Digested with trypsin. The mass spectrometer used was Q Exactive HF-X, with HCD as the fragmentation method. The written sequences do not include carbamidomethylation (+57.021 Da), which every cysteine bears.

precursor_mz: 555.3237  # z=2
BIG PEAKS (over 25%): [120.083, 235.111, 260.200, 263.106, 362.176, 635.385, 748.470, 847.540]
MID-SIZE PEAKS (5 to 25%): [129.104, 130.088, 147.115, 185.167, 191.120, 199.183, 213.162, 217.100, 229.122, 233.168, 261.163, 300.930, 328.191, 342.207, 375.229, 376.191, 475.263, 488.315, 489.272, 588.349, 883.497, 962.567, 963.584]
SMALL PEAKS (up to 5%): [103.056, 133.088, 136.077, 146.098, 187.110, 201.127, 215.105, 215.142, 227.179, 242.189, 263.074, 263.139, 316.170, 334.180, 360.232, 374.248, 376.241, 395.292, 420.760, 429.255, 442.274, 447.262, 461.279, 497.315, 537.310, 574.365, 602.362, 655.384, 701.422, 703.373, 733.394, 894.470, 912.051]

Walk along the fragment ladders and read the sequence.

The uncharged mass of the precursor at m/z 555.3237 (2+) is 1108.633 Da.

Series: y; read from: C-terminus; start: water plus a proton (19.018):
y1 147.115: +128.097 = K
y2 260.200: +113.085 = L/I
y3 375.229: +115.029 = D
y4 488.315: +113.086 = L/I
y5 635.385: +147.070 = F
y6 748.470: +113.085 = L/I
y7 847.540: +99.070 = V
y8 962.567: +115.027 = D
Remaining mass between the last y ion and MH+: 147.07 = F

b fragments, read from the N-terminus, starting with one proton (1.007):
b2 263.106: +262.099 = possibly D + F, or M + M (order not shown)
b3 362.176: +99.070 = V
b4 475.263: +113.087 = L/I

FDVLFLDIK is the matched peptide, and its calculated mass is 1108.617 Da. The steps do not tell L from I, so the letters chosen there are not shown by the ladders.

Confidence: 99%
Assignments: y1 147.115, y2 260.200, y3 375.229, y4 488.315, y5 635.385, y6 748.470, y7 847.540, y8 962.567, b2 263.106, b3 362.176, b4 475.263, y1-H2O 129.104, y1-NH3 130.088, y2-H2O 242.189, a2 235.111, a3 334.180, internal-VL-CO 185.167, internal-DV-CO 187.110, internal-LD-CO 201.127, internal-VL 213.162, internal-DV 215.105, internal-LD 229.122, internal-LF-CO 233.168, internal-LF 261.163, internal-DVL 328.191, internal-LDI 342.207, internal-VLF 360.232, internal-LFL 374.248, internal-FLD 376.191, Imm-F 120.083